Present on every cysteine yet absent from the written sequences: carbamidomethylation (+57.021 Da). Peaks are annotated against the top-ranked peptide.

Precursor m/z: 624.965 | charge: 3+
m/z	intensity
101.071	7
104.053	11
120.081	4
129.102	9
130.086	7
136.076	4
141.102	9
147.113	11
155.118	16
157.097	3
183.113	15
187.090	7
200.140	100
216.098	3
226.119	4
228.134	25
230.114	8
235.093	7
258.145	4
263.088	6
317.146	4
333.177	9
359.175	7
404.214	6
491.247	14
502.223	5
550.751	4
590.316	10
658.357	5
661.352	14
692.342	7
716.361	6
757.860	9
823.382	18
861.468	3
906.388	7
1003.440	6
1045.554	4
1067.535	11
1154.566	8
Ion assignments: no ion series assigned
Plausible peptides: no peptide assigned
Precursor neutral mass: 1871.873 Da

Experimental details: enzyme=trypsin. The instrument was Q Exactive HF, and the fragmentation method was HCD.